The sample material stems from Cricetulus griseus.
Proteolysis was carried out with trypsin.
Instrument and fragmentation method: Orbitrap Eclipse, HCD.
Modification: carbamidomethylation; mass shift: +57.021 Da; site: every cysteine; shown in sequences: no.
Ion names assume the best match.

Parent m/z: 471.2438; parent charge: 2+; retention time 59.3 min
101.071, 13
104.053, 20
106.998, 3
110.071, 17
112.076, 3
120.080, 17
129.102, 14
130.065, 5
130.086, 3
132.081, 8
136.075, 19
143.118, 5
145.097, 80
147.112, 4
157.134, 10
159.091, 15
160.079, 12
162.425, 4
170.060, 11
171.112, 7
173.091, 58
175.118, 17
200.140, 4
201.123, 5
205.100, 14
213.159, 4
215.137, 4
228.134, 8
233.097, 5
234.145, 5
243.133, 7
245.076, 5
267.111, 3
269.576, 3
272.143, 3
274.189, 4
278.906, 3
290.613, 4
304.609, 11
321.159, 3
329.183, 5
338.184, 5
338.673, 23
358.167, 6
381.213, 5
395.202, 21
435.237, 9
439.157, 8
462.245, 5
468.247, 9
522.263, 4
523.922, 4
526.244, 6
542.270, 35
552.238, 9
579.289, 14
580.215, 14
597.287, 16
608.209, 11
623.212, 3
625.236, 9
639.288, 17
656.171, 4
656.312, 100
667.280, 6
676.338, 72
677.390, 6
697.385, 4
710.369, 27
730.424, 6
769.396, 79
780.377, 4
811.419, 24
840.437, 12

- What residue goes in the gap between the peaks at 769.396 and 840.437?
  Gap: 71.041 | Match: alanine (A) | Residue mass: 71.037

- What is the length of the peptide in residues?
  Number of residues: 8.

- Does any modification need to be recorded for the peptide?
  The answer is no.

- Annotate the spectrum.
  175.118 y1 +R, 338.184 y2 +Y, 395.202 y3 +G, 542.270 y4 +F, 656.312 y5 +N, 769.396 y6 +I, 840.437 y7 +A, 173.091 b2 +TA, 639.288 y5-NH3, 145.097 a2, 200.140 internal IN-CO, 228.134 internal IN, 120.080 immonium F, 136.075 immonium Y

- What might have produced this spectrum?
  TAINFGYR
Assignment confidence: firm, 99%
Probably mixed in: MTLESFSK/2 at m/z 471.73, with 147.112 y1, 233.097 b2, 234.145 y2, 381.213 y3, 597.287 y5, 710.369 y6, 811.419 y7